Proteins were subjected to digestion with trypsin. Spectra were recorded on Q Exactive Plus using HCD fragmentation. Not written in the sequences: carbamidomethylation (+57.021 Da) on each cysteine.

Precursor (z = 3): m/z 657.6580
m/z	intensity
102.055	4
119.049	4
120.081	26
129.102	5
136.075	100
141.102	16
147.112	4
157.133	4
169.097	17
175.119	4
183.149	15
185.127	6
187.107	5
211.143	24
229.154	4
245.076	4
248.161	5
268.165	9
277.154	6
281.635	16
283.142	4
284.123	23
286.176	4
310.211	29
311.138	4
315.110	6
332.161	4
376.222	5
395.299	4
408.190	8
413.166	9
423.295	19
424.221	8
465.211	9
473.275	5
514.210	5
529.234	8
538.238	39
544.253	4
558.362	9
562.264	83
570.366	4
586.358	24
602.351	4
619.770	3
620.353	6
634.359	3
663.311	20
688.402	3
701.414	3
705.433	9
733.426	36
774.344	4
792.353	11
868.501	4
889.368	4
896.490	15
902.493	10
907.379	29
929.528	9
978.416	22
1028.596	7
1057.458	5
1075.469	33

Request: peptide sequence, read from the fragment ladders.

With a charge of 3+, the precursor at m/z 657.6580 amounts to 1969.952 Da as a neutral molecule.

y-ion series, C-terminus onward, starting at 19.018 (water plus a proton):
y1 147.112: +128.094 = K
y2 248.161: +101.049 = T
y3 408.190: +160.029 = C(+57.02)
y4 465.211: +57.021 = G
y5 562.264: +97.053 = P
y6 663.311: +101.047 = T
y7 792.353: +129.042 = E
y8 907.379: +115.026 = D
y9 978.416: +71.037 = A
y10 1075.469: +97.053 = P
Going from the last y ion to the whole peptide (MH+): 895.49 = a gap, left open

Start at 1.007 (a proton) and follow the b series from the N-terminus:
b2 211.143: +210.136 = perhaps L/I + P (order unknown)
b3 310.211: +99.068 = V
b4 423.295: +113.084 = L/I
b5 586.358: +163.063 = Y
b6 733.426: +147.068 = F
b7 896.490: +163.064 = Y

The steps fix [gap 210.136]VLYFYPADETPGCTK, where a mass stands for residues that they leave open. L stands for leucine or isoleucine, which have the same mass.

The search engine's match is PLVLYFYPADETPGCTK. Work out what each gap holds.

PL accounts for the 210.136 gap (calc. 210.137).
The whole peptide comes to 1969.950 Da, against 1969.952 measured.

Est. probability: 99%
Peak annotations: imm. E at 102.055, imm. F at 120.081, y1-H2O at 129.102, imm. Y at 136.075, int PA-CO at 141.102, y1 at 147.112, int PA at 169.097, a2 at 183.149, b2 at 211.143, int DE at 245.076, y2 at 248.161, int LY at 277.154, y5++ at 281.635, int YF-CO at 283.142, int PAD at 284.123, b3 at 310.211, int YF at 311.138, int PGC at 315.110, y6++ at 332.161, int VLY at 376.222, a4 at 395.299, y3 at 408.190, int PADE at 413.166, b4 at 423.295, int LYF at 424.221, y4 at 465.211, int PADET at 514.210, y10-H2O++ at 529.234, y10++ at 538.238, y5-H2O at 544.253, a5 at 558.362, y5 at 562.264, b5 at 586.358, y11++ at 619.770, y6 at 663.311, a6 at 705.433, b6 at 733.426, y7-H2O at 774.344, y7 at 792.353, y8-H2O at 889.368, b7 at 896.490, y8 at 907.379, y9 at 978.416, y10-H2O at 1057.458, y10 at 1075.469